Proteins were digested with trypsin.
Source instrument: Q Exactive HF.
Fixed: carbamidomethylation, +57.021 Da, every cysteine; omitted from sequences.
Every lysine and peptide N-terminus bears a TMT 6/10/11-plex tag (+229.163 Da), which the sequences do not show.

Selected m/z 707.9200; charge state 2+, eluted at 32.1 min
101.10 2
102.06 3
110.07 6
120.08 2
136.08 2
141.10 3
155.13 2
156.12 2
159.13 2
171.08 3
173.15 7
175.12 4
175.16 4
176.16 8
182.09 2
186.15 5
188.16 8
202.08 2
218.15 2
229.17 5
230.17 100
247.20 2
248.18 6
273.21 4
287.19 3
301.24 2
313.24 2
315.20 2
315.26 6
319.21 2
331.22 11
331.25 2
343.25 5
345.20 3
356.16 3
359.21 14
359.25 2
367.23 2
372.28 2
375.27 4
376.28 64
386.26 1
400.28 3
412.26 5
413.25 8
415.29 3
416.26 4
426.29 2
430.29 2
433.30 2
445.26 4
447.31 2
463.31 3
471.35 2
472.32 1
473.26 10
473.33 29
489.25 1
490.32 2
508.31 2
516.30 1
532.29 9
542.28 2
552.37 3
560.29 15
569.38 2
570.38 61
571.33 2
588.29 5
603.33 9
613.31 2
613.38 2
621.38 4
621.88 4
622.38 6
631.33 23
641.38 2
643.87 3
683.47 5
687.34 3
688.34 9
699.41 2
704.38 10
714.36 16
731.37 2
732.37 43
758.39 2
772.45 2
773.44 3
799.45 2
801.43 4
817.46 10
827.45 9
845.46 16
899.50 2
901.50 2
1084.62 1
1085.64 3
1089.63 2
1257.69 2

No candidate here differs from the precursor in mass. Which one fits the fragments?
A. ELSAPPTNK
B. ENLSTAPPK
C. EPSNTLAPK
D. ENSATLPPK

D
Matched b and y fragment ions: 3 for A, 6 for B, 4 for C and 10 for D.

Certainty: high
Fragment assignments: 102.06 = immonium E; 202.08 = int. NS; 230.17 = cleaved tag; 331.22 = a(1); 359.21 = b(1); 359.25 = y(1)-NH3; 376.28 = y(1); 445.26 = a(2); 473.26 = b(2); 473.33 = y(2); 532.29 = a(3); 542.28 = b(3)-H2O; 552.37 = y(3)-H2O; 560.29 = b(3); 570.38 = y(3); 603.33 = a(4); 613.31 = b(4)-H2O; 631.33 = b(4); 683.47 = y(4); 699.41 = p-NH3(2+); 704.38 = a(5); 714.36 = b(5)-H2O; 732.37 = b(5); 817.46 = a(6); 827.45 = b(6)-H2O; 845.46 = b(6)